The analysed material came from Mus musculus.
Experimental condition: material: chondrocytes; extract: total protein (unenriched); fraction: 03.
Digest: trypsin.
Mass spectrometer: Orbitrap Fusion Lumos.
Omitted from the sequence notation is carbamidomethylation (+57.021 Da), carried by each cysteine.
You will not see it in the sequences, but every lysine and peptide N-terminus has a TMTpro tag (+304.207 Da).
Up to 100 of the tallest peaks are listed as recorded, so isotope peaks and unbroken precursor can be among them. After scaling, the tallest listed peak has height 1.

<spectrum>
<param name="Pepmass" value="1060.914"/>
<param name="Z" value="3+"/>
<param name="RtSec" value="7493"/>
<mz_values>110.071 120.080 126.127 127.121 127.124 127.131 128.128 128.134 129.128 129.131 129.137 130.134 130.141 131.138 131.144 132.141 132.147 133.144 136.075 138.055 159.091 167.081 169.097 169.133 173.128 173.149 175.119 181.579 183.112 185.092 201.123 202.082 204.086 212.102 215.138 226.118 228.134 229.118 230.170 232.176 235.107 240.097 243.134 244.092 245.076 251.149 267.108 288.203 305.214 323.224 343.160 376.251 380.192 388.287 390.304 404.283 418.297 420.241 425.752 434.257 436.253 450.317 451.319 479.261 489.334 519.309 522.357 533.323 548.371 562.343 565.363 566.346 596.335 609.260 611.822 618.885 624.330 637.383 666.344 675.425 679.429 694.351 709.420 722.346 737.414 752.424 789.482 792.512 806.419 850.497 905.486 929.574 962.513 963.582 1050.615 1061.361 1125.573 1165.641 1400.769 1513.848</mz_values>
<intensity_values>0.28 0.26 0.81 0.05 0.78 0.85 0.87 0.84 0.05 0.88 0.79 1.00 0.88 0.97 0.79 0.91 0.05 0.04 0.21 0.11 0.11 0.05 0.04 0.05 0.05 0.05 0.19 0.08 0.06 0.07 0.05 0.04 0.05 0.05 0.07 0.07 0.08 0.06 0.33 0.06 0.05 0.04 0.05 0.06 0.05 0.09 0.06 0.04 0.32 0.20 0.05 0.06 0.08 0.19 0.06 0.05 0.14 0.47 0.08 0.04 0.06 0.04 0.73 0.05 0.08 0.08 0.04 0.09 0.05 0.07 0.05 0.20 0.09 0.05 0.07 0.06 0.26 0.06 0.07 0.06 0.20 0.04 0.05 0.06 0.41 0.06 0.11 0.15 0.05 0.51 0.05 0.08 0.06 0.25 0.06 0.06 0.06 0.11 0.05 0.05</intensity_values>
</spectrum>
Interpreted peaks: 451.319 y1 +K, 566.346 y2 +D, 679.429 y3 +I, 792.512 y4 +L, 929.574 y5 +H, 1400.769 y10, 1513.848 y11 +L, 420.241 b1 +N(deam), 624.330 b3 +GF, 737.414 b4 +L, 850.497 b5 +L, 963.582 b6 +L, 1050.615 b7 +S, 1165.641 b8 +D, 596.335 a3, 709.420 a4, 173.128 internal LS-CO, 183.112 internal LS-H2O, 201.123 internal LS, 202.082 internal SN, 228.134 internal LGG, 229.118 internal EV, 244.092 internal GGE, 251.149 internal HL, 267.108 internal EH, 343.160 internal GGEV, 380.192 internal EHL, 479.261 internal VEHL, 110.071 immonium H, 120.080 immonium F, 305.214 cleaved tag, 126.127 tag reporter, 127.121 tag reporter, 127.124 tag reporter, 127.131 tag reporter, 128.128 tag reporter, 128.134 tag reporter, 129.128 tag reporter, 129.131 tag reporter, 129.137 tag reporter, 130.134 tag reporter, 130.141 tag reporter, 131.138 tag reporter, 131.144 tag reporter, 132.141 tag reporter, 132.147 tag reporter, 133.144 tag reporter
Leading candidate: N(deam)GFLLLSDSNTTVLGGEVEHLIDK, probability 0.99
PTMs: deamidation on N1; Formula: C129[13C]14H232N30[15N]4O46; Calculated mass: 3179.7211 Da; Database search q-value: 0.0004; Protein's organism: Mus musculus; Measured neutral mass: 3179.720 Da